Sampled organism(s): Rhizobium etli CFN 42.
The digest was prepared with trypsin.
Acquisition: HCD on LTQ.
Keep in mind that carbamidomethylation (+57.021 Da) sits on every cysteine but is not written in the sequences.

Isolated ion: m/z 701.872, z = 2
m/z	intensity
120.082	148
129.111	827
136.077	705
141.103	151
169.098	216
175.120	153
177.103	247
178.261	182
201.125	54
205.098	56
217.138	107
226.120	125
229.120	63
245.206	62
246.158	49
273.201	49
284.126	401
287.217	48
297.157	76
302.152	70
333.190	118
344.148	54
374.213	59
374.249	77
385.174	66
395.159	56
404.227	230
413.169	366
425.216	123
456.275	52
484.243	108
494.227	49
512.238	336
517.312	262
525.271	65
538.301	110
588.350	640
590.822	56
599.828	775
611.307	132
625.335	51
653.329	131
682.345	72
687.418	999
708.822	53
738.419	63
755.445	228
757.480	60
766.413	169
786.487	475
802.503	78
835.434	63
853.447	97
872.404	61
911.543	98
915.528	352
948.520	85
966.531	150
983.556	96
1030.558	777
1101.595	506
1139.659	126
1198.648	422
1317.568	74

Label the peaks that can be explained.
175.120: y1; 246.158: y2; 333.190: y3; 404.227: y4; 517.312: y5; 588.350: y6; 687.418: y7; 786.487: y8; 915.528: y9; 1030.558: y10; 1101.595: y11; 1198.648: y12; 599.828: y12^2; 205.098: b2; 302.152: b3; 590.822: y12-H2O^2; 177.103: a2; 141.103: internal-PA-CO; 169.098: internal-PA; 201.125: internal-EV-CO; 229.120: internal-EV; 284.126: internal-PAD; 344.148: internal-DEV; 413.169: internal-PADE; 512.238: internal-PADEV; 611.307: internal-PADEVV; 120.082: F immonium

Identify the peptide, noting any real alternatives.
GFPADEVVALASAR (confidence 99%)

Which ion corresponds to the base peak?
m/z 687.418 is assigned as y7, that is, the last 7 residues (VALASAR), charge 1+.

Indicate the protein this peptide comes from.
Aspartate-semialdehyde dehydrogenase (asd, Q2K2U3), residues 26 to 39.

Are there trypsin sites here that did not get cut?
No missed sites.

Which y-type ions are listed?
y1, y2, y3, y4, y5, y6, y7, y8, y9, y10, y11 and y12.